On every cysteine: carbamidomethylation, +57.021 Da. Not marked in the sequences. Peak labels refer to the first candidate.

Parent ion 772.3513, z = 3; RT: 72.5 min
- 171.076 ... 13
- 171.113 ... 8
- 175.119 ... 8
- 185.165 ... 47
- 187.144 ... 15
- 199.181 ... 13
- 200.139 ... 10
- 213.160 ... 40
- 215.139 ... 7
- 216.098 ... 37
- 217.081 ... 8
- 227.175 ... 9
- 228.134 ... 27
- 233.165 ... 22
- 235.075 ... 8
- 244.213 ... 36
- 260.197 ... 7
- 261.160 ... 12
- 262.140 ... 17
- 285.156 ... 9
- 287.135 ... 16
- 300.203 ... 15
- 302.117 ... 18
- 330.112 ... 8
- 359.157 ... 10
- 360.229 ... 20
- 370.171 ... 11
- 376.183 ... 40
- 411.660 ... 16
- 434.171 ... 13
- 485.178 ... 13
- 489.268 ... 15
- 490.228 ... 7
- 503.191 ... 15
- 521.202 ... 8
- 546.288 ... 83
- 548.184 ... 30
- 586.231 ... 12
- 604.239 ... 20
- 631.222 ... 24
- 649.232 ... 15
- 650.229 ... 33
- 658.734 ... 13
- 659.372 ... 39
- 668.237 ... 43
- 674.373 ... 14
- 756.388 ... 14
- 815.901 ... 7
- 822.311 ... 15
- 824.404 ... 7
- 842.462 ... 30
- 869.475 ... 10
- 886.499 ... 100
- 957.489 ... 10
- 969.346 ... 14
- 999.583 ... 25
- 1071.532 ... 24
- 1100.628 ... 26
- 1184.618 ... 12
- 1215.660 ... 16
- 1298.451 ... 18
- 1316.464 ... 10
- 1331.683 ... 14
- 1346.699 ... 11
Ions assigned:
171.113: internal LG
187.144: internal TI-CO
199.181: internal IL-CO
200.139: internal LN-CO
215.139: internal TI
216.098: b3
217.081: internal DT
227.175: internal IL
228.134: internal LN
262.140: y2
285.156: internal NLG
287.135: b4
302.117: internal PGM[Oxidation]
359.157: y3-NH3
376.183: y3
489.268: y4
546.288: y5
548.184: internal PGM[Oxidation]MD
649.232: internal PGM[Oxidation]MDT
650.229: b7-H2O
659.372: y6
668.237: b7
756.388: y7-NH3
815.901: y15-NH3^2
822.311: b9
824.404: y15^2
869.475: y8-NH3
886.499: y8
969.346: b10
999.583: y9
1100.628: y10
1215.660: y11
1298.451: b13-H2O
1316.464: b13
1346.699: y12
Best candidate: SGAAMSM[Dioxidation]PGM[Oxidation]MDTILNLGLNDK [about even]; or SGAAM[Dioxidation]SMPGM[Oxidation]MDTILNLGLNDK [less likely]
Localization is not certain.

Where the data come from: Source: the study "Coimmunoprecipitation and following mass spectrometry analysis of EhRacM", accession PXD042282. Source organism: Entamoeba histolytica HM-1:IMSS. The sample: strain: HM-1:IMSS; material: trophozoites; genotype: empty vector (pEhEx-HA mock); treatment: DSP crosslinking; medium: BIS medium; extract: anti-HA co-immunoprecipitation eluate. The peptides come from proteins digested with trypsin. Spectra were acquired on Orbitrap Fusion Lumos.